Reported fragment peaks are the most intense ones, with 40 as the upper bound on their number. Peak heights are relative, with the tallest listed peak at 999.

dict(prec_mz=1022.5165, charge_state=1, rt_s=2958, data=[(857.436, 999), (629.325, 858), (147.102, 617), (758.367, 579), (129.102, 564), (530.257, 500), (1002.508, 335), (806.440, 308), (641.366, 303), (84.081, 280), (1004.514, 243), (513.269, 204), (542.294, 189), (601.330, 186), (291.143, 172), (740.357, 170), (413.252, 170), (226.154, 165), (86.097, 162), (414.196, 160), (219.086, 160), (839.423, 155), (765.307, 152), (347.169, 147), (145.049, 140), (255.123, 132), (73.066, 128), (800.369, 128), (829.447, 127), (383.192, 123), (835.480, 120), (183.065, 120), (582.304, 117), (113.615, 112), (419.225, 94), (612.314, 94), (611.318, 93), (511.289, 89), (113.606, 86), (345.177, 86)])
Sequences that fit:
* SEKGQVEVF, confident
Formula: C45H71N11O16; Theoretical neutral mass: 1021.5080 Da; Precursor error: +1.2 ppm; Organism: Homo sapiens; Order not fixed by the main ion series: S1-E2, G4-Q5
Ions assigned: 806.440 y7, 345.177 b3, 530.257 b5, 629.325 b6, 758.367 b7, 857.436 b8, 611.318 b6-H2O, 740.357 b7-H2O, 839.423 b8-H2O, 601.330 a6, 413.252 int KGQV, 414.196 int GQVE, 84.081 imm. K-NH3

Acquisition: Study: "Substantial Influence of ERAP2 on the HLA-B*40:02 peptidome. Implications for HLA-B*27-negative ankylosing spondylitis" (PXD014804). The biological material was derived from Homo sapiens. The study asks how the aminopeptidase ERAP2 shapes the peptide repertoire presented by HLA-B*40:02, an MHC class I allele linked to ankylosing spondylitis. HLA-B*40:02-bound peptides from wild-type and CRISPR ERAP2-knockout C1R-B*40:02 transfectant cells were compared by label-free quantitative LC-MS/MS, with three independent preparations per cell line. Sample details: strain: HMy2.C1R transfected with HLA-B*40:02; material: B lymphoblastoid cells; extract: HLA class I-bound peptides (W6/32 immunoaffinity, acid elution). Enzyme: none (no digestion step). MS2 spectra: HCD, acquired on Q Exactive.